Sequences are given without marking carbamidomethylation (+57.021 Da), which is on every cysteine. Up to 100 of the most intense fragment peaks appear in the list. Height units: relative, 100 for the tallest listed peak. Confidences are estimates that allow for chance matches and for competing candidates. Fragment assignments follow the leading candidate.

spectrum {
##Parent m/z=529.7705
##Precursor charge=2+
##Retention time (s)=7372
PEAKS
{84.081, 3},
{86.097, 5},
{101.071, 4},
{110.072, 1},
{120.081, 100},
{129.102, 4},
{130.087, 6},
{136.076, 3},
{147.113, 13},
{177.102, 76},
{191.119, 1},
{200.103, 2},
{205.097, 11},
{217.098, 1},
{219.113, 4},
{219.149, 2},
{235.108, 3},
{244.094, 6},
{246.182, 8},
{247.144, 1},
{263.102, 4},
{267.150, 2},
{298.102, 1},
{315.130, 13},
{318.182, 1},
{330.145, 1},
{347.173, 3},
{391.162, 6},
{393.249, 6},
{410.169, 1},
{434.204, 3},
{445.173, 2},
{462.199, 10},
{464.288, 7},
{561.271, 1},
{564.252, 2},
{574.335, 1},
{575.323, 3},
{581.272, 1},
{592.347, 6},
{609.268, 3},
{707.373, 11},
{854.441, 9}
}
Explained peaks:
  120.081 F immonium
  177.102 a(2)
  315.130 int(DQA)
  147.113 y(1)
  205.097 b(2)
  707.373 y(6)
  462.199 int(FDQA)
  854.441 y(7)
  246.182 y(2)
  464.288 y(4)
  130.087 y(1)-17
  393.249 y(3)
  244.094 int(DQ)
  592.347 y(5)
  391.162 int(FDQ)
  263.102 int(FD)
  129.102 y(1)-18
  101.071 Q immonium
  219.113 int(AF)
  235.108 int(FD-28)
  575.323 y(5)-17
  84.081 K-17 immonium
  347.173 int(QAF)
  200.103 int(QA)
  219.149 int(FV-28)
  191.119 int(AF-28)
  247.144 int(FV)
  410.169 int(FFD)
  318.182 int(AFV)
What it could be:
1) GFFDQAFVK (very strong, 99%)
Precursor error: +3.0 ppm
Explained intensity: 92%
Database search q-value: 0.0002
Source protein: Cytochrome b-c1 complex subunit 8 (CELE_F45H10.2, O45525)
Observed mass: 1057.526 Da

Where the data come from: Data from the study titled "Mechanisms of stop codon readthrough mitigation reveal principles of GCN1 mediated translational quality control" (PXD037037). The study covers Caenorhabditis elegans and Homo sapiens. The digesting enzyme was trypsin. How were the spectra acquired? On Q Exactive HF, using HCD.